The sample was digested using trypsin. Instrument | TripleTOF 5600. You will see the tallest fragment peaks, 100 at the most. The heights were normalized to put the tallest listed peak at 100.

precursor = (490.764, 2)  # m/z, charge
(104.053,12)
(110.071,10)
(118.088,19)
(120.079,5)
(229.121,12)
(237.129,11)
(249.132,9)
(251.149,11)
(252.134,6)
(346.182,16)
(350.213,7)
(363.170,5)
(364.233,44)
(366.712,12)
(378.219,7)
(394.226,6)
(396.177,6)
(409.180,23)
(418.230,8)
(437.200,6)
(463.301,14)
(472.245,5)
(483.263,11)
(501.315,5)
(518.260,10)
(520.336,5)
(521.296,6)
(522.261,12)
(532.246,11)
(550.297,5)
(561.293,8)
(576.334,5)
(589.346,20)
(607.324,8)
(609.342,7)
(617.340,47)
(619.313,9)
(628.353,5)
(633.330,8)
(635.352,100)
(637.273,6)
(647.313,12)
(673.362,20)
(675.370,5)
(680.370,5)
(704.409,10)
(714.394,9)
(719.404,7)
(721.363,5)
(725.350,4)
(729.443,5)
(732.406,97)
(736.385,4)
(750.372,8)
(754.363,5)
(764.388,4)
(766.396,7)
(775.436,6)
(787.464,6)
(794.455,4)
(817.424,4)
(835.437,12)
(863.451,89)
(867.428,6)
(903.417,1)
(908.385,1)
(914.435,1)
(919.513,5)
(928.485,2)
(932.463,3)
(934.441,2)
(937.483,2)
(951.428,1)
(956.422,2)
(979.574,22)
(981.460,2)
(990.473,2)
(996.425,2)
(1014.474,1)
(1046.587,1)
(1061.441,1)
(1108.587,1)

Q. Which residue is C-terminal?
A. Residue: valine (V).

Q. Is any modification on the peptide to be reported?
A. No, nothing to report.

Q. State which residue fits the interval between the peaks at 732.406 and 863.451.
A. Peak-to-peak difference 131.045; matches methionine (M), residue mass 131.040.

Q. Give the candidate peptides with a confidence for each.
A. ILHVGDPMV (prob. 0.99)

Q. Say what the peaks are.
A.
ion	m/z
y1	118.088
y3	346.182
y7	754.363
y8	867.428
b3	364.233
b4	463.301
b6	635.352
b7	732.406
b7 2+	366.712
b8	863.451
b6-H2O	617.340
b7-H2O	714.394
a7	704.409
LH internal	251.149
Imm-M	104.053
Imm-H	110.071

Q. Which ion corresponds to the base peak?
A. That peak, m/z 635.352, is b6: the first 6 residues (ILHVGD), charge 1+.